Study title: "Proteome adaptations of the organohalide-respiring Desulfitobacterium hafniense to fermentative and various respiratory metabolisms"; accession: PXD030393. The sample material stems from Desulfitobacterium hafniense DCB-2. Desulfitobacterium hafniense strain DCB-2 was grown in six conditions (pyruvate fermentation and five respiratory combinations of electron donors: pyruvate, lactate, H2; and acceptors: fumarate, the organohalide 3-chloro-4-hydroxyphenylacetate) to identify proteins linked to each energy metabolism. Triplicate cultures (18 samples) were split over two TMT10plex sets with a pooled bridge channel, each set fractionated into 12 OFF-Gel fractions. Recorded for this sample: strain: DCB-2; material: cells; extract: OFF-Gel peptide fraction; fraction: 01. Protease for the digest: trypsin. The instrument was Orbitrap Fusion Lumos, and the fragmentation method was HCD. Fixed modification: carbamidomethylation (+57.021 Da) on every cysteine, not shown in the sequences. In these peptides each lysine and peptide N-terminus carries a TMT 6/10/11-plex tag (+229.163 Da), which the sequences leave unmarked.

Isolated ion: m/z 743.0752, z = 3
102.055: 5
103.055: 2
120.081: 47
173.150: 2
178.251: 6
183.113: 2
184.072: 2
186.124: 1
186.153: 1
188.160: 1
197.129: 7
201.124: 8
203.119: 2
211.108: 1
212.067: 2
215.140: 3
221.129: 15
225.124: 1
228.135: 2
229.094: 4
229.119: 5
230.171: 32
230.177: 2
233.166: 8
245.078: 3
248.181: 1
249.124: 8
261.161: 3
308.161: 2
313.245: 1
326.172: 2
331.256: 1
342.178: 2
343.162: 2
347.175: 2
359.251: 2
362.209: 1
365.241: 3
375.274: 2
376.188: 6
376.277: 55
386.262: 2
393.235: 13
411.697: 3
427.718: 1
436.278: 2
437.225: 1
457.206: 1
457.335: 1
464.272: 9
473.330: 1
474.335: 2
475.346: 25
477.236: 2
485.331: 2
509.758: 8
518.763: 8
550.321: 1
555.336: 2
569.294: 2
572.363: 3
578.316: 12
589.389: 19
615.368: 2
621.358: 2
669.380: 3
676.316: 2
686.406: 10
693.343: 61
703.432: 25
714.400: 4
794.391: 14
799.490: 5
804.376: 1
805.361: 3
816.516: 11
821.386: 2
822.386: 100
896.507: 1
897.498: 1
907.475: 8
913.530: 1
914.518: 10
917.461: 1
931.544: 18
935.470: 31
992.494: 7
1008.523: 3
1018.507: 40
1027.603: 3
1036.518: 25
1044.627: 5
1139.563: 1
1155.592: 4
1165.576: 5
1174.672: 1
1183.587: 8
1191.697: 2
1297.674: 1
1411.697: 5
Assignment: YANDEITFIDLNNVK
Certainty: almost certain, 99%
PTMs: only the fixed ones
Calculated monoisotopic mass: 2226.1938 Da
Precursor mass error: +4.5 ppm
Cleavages seen: 14 of 14
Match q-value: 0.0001
Protein's organism: Desulfitobacterium hafniense
Annotation: 822.386 (b5+), 693.343 (b4+), 376.277 (y1+), 120.081 (Imm-F), 1018.507 (b7-H2O+), 230.171 (intact tag), 935.470 (b6+), 703.432 (y4+), 475.346 (y2+), 1036.518 (b7+), 589.389 (y3+), 931.544 (y6+), 221.129 (TF-CO internal), 794.391 (a5+), 393.235 (b1+), 578.316 (b3+), 816.516 (y5+), 686.406 (y4-NH3+), 914.518 (y6-NH3+), 464.272 (b2+), 201.124 (ID-CO internal), 1183.587 (b8+), 907.475 (a6+), 233.166 (FI-CO internal), 249.124 (TF internal), 197.129 (IT-H2O internal), 376.188 (FID internal), 1411.697 (b10+), 102.055 (Imm-E), 1165.576 (b8-H2O+), 1044.627 (y7+), 229.119 (ID internal), 799.490 (y5-NH3+), 229.094 (NN internal), 1155.592 (a8+), 572.363 (y3-NH3+), 261.161 (FI internal), 1008.523 (a7+), 1027.603 (y7-NH3+), 245.078 (DE internal), 215.140 (IT internal), 805.361 (b5-NH3+), 365.241 (a1+), 228.135 (LN internal), 676.316 (b4-NH3+), 477.236 (TFID internal), 342.178 (LNN internal), 1191.697 (y8+), 436.278 (a2+), 343.162 (DLN internal), 359.251 (y1-NH3+), 913.530 (y6-H2O+), 804.376 (b5-H2O+), 1174.672 (y8-NH3+), 457.206 (DLNN internal), 917.461 (b6-H2O+), 550.321 (a3+), 362.209 (ITF internal), 457.335 (y2-H2O+)